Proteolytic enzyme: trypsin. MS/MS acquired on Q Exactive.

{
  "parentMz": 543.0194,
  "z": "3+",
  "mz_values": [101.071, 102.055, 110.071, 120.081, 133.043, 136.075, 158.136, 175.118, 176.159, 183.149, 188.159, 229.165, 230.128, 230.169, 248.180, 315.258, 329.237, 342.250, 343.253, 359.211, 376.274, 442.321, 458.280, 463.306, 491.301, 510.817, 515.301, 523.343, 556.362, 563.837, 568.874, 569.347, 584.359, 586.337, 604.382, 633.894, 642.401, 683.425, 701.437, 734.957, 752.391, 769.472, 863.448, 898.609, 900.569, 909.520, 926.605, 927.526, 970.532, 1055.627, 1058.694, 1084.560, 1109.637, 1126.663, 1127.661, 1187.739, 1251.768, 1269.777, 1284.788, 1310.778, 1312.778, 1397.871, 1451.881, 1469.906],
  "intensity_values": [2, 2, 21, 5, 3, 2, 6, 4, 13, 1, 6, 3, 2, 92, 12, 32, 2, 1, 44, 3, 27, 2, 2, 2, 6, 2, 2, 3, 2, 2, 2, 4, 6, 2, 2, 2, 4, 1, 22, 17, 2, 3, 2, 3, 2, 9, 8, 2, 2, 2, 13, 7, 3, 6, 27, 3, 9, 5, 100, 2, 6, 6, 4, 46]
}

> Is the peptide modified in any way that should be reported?
Yes, it bears a TMT 6/10/11-plex tag on the N-terminus, a TMT 6/10/11-plex tag on K4 and a TMT 6/10/11-plex tag on K8.

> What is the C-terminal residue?
That is lysine (K).

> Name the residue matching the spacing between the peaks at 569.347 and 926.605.
Spacing 357.258 -> lysine (K) with a TMT 6/10/11-plex tag, residue mass 357.258.

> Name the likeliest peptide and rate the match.
* [+229.1629]-IPEK[+229.1629]PLDK[+229.1629] (confidence 0.99)

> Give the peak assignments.
E immonium 102.055
whole tag 230.169
a1 315.258
b1 343.253
y1 376.274
y2 491.301
b6 2+ 568.874
b3 569.347
internal PEK[+229.1629] 584.359
y3 604.382
y7-H2O 2+ 633.894
y4-H2O 683.425
y4 701.437
a4 898.609
internal PEK[+229.1629]PLD 909.520
b4 926.605
y5 1058.694
y6 1187.739
b7 1251.768
y7 1284.788

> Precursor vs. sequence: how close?
We calculate m/z 543.0181, so the error is +2.4 ppm.